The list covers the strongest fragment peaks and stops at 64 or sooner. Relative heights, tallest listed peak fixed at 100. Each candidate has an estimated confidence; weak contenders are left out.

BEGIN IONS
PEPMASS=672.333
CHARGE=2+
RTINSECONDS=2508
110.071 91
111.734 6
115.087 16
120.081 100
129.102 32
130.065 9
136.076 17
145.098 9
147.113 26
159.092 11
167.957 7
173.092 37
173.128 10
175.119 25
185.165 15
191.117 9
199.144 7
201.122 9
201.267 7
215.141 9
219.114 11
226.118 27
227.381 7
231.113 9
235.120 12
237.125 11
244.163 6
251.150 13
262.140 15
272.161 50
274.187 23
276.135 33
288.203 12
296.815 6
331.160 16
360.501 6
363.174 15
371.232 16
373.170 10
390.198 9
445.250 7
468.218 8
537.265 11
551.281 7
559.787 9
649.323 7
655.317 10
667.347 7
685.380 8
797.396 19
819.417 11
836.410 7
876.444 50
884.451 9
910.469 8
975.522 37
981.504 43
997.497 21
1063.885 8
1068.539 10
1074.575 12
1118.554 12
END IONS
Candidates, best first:
- PQHPSFLFQDK | fairly high
Modified residues: none | Formula: C63H90N16O17 | Calculated monoisotopic mass: 1342.6670 Da | Matched intensity: 38% | Residues whose order the peaks leave open: P1-Q2, S5-L7
Matched peaks: {"imm H": 110.071, "imm F": 120.081, "y1-H2O": 129.102, "y1": 147.113, "b2": 226.118, "y2": 262.140, "b3": 363.174, "y3-NH3": 373.170, "y3": 390.198, "y4": 537.265, "y9^2+": 559.787, "y7": 884.451, "y8": 981.504, "y9": 1118.554}

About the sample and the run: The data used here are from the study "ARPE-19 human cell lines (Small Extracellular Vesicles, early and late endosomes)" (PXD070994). Species: Homo sapiens. Conditions of this sample: strain: ARPE-19; material: small extracellular vesicles. Enzyme: trypsin. These spectra were measured on Q Exactive HF.